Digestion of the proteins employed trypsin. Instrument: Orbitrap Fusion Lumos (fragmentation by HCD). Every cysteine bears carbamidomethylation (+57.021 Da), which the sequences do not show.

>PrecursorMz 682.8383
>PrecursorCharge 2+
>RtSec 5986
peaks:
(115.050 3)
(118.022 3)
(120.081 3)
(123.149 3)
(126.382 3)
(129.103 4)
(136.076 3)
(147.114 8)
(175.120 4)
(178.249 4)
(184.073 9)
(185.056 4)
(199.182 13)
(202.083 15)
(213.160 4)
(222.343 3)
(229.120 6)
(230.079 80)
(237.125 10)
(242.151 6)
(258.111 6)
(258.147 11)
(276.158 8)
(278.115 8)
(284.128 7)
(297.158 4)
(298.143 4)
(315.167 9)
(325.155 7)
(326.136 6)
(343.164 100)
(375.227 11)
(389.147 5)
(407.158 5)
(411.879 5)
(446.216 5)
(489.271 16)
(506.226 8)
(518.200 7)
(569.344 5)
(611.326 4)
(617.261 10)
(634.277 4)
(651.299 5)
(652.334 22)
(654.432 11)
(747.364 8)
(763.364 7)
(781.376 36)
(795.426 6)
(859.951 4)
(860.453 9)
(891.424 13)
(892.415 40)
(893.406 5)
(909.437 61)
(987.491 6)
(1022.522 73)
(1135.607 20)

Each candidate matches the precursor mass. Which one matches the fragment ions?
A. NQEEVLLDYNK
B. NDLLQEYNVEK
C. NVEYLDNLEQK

B, NDLLQEYNVEK. The b and y ion matches total 2 for A, 11 for B and 4 for C.

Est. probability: 99%
Fragment matches:
mz,ion
343.164,b3+
230.079,b2+
1022.522,y8+
909.437,y7+
892.415,y7-NH3+
781.376,y6+
652.334,y5+
1135.607,y9+
489.271,y4+
202.083,a2+
891.424,y7-H2O+
375.227,y3+
258.147,y2-H2O+
315.167,a3+
147.114,y1+
276.158,y2+
506.226,internal EYNV
278.115,internal YN
763.364,y6-H2O+
325.155,b3-H2O+
229.120,internal DL
242.151,internal LQ
258.111,internal QE
326.136,b3-NH3+
389.147,internal EYN-H2O
446.216,y7-H2O++
407.158,internal EYN
129.103,y1-H2O+
136.076,imm. Y